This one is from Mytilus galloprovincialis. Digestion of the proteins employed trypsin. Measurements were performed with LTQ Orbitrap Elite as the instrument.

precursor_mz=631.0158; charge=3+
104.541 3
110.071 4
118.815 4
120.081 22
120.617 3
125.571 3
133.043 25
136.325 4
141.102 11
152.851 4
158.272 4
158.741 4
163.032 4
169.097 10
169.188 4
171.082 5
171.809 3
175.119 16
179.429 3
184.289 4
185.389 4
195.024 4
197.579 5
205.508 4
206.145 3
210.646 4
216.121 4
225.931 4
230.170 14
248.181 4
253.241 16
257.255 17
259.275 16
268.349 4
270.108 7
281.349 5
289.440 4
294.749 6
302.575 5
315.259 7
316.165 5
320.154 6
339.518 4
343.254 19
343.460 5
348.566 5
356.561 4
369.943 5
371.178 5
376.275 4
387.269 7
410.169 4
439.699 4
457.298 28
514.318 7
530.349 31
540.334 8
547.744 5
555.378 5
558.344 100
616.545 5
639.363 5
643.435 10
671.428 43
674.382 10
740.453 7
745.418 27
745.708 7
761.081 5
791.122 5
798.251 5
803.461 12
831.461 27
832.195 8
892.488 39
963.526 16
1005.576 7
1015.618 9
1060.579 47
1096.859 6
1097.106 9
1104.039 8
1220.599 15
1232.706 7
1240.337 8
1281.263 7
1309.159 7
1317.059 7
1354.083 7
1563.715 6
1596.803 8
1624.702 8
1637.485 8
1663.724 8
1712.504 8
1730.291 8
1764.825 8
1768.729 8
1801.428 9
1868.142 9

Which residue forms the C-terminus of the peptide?
The residue is arginine (R).

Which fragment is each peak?
mz,ion
558.344,b3+
1060.579,y10+
671.428,b4+
892.488,y8+
530.349,a3+
457.298,b2+
745.418,y7+
831.461,b5+
133.043,immonium C(cam)
120.081,immonium F
343.254,b1+
175.119,y1+
963.526,y9+
1220.599,y11+
230.170,tag ion
803.461,a5+
141.102,int. PA-CO
169.097,int. PA
643.435,a4+
674.382,y6+
540.334,b3-H2O+
387.269,y3+
315.259,a1+
316.165,int. PAF

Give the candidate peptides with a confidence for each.
[+229.1629]-INTIC[+57.0215]PAFADTALVR
Conf.: 0.99

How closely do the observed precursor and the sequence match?
Computed m/z 631.0151, giving +1.0 ppm error.

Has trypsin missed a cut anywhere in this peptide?
Zero.

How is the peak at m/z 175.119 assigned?
The peak at m/z 175.119 comes from y1+, that is, the last residue (R), charge 1+.

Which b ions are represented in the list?
b1, b2, b3, b4 and b5.